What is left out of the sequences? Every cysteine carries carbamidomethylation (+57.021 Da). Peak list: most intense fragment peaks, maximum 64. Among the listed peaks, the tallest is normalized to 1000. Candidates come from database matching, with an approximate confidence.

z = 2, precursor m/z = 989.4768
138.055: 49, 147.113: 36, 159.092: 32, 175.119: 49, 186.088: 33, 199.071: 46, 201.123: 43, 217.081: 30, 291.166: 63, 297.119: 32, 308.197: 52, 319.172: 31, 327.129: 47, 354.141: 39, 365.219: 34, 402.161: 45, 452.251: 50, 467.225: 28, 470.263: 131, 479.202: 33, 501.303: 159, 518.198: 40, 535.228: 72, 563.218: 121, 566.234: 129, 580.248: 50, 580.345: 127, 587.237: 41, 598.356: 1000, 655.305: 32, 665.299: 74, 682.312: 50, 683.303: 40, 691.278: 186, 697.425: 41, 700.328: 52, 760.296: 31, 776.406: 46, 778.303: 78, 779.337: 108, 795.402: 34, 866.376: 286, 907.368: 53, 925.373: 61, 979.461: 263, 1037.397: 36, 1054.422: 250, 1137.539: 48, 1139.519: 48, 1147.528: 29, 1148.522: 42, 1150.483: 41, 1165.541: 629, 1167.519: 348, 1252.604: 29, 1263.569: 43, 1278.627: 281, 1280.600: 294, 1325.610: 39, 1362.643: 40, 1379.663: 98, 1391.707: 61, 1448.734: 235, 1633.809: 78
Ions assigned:
175.119 → y1 +R
319.172 → y3 +SG
479.202 → y4 +C
566.234 → y5 +S
665.299 → y6 +V
866.376 → y8 +SN
979.461 → y9 +L
1165.541 → y10 +W
1278.627 → y11 +I
1391.707 → y12 +L
1448.734 → y13 +G
1633.809 → y15 +GQ
217.081 → b2 +DT
402.161 → b4 +QG
587.237 → b6 +QG
700.328 → b7 +L
1147.528 → y10-18
1148.522 → y10-17
199.071 → b2-18
327.129 → b3-18
682.312 → b7-18
683.303 → b7-17
795.402 → b8-18
186.088 → internal QG
201.123 → internal LS
159.092 → imm. W
Match: DTQGQGLIWLSNVSCSGR
Confidence in the match: 99%
Modifications: only the fixed ones | Monoisotopic mass: 1976.9374 Da | Backbone bonds with an ion: 14 of 17 | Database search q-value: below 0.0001

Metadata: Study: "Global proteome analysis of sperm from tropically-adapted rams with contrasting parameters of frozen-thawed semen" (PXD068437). The specimen is from Ovis aries. Sample details: strain: hair sheep. The proteins underwent trypsin digestion. These spectra were measured on Q Exactive Plus.